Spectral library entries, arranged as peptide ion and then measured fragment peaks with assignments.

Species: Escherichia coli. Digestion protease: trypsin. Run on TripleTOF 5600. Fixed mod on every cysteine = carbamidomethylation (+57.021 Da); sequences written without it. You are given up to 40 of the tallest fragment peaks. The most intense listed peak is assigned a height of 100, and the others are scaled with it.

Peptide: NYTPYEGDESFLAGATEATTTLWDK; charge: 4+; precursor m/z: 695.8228
86.0948, 39 imm L/I
102.0525, 26
120.0779, 56 imm F
136.0719, 24
217.0780, 25
233.1294, 28
250.1163, 59 a2
261.0856, 29 b2-NH3
262.1377, 35 y2
278.1125, 100 b2
313.1637, 24
379.1602, 59 b3
390.1642, 35 int PYE
448.2182, 92 y3
561.3038, 35 y4
562.2064, 32
562.2247, 37
639.2949, 31
662.3491, 50 y5
673.8384, 22 y13-H2O²⁺
691.2543, 24 int PYEGDE
723.2861, 22
750.3199, 23 b6-H2O
763.4024, 63 y6
763.4245, 35
768.3268, 22 b6
778.2955, 26
828.4247, 22
864.4542, 96 y7
935.4912, 50 y8
935.5307, 35
940.3831, 28 b8
1026.4139, 24
1064.5232, 39 y9
1064.5503, 28
1069.4115, 24 b9
1138.4510, 24 b10-H2O
1147.5747, 28 y10-H2O
1165.5995, 56
1293.6510, 39 y12
Confidence: confident, 99%